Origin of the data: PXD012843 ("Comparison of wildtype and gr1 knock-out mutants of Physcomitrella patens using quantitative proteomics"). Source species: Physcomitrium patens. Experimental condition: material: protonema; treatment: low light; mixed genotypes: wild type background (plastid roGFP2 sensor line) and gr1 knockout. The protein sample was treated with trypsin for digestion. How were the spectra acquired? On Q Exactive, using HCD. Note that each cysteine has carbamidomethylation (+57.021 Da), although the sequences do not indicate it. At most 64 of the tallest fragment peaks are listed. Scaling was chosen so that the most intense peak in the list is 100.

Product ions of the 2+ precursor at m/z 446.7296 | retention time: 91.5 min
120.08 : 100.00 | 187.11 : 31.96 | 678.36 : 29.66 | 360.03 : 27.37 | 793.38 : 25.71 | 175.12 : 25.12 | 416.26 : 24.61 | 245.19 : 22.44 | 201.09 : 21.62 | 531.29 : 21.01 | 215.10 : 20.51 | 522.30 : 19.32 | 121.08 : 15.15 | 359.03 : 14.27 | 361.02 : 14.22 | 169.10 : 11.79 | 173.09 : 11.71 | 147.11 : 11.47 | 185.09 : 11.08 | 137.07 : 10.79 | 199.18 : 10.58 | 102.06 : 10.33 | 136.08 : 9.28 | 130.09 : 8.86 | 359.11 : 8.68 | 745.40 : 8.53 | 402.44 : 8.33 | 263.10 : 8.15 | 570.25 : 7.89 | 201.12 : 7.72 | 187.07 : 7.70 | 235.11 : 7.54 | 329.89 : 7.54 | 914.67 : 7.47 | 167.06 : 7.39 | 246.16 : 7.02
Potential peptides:
1. VDFDAVAR, probability 99%
Share of listed intensity explained: 51%; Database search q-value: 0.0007; Protein's organism: Physcomitrium patens; Observed mass: 891.445 Da
Ions assigned: 120.08: imm F, 187.11: a2, 678.36: y6, 793.38: y7, 175.12: y1, 416.26: y4, 531.29: y5, 215.10: b2, 263.10: int. DF, 187.07: int. DA, 235.11: int. DF-CO, 246.16: y2